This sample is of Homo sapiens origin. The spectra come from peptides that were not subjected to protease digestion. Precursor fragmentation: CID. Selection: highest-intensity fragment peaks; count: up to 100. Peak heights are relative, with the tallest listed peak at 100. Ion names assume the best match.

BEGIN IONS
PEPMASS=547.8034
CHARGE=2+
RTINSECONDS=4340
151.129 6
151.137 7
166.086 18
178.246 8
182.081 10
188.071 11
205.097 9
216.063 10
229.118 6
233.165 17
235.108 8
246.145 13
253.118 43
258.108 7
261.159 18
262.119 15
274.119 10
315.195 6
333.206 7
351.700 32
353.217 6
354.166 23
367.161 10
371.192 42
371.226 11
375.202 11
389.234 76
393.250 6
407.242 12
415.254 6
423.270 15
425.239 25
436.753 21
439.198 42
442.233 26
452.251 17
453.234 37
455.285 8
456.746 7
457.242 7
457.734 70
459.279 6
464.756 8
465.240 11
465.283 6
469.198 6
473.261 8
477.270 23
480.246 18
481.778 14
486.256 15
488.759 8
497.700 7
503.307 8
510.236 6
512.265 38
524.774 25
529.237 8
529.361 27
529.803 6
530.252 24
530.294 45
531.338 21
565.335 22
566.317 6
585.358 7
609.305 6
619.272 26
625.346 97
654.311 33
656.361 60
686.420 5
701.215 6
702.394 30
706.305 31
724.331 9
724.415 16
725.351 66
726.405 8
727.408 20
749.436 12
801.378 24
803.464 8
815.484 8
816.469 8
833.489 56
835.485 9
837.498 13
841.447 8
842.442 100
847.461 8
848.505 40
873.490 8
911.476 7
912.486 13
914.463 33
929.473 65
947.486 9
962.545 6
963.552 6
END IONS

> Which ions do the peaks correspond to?
* 205.097 = y1 +W
* 262.119 = y2 +G
* 375.202 = y3 +I
* 512.265 = y4 +H
* 625.346 = y5 +I
* 724.415 = y6 +V
* 837.498 = y7 +L
* 258.108 = b2 +QE
* 371.192 = b3 +L
* 833.489 = b7
* 354.166 = b3-NH3
* 452.251 = b4-H2O
* 453.234 = b4-NH3
* 565.335 = b5-H2O
* 566.317 = b5-NH3
* 702.394 = b6-H2O
* 351.700 = b6-H2O²⁺
* 815.484 = b7-H2O
* 816.469 = b7-NH3
* 873.490 = b8-NH3
* 436.753 = b8-H2O²⁺
* 455.285 = int ELVI

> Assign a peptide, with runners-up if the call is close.
QELVIHIGW
Confidence: 99%
Probable co-eluting peptide: QEIPGEFIY/2 at m/z 548.27, with y1 182.081, y3 442.233, b6 654.311, y6 725.351, b7 801.378, b8 914.463